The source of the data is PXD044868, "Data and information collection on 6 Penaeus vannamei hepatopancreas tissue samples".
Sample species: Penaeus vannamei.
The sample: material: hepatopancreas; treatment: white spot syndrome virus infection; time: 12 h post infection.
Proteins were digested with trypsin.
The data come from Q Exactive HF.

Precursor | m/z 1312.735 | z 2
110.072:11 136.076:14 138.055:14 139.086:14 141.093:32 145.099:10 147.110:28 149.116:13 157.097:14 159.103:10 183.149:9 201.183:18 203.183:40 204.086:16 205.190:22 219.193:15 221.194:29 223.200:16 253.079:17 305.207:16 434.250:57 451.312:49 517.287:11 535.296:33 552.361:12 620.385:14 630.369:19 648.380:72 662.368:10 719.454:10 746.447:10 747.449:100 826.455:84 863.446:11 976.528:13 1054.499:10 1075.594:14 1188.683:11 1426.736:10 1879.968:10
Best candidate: [+304.2054]-EVESNLVLIANQEETVK[+304.2054]T
Match confidence: 90%
Also possible: none
Mods: an iTRAQ 8-plex tag on the N-terminus and an iTRAQ 8-plex tag on K17
Backbone bonds with an ion: 7 of 17
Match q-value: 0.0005
Residues whose order the peaks leave open: V2-E3, S4-N5, I9-V16, K17-T18
Assigned peaks: {"552.36": "y2", "434.25": "b1", "662.37": "b3", "863.45": "b5", "976.53": "b6", "1075.59": "b7", "1188.68": "b8"}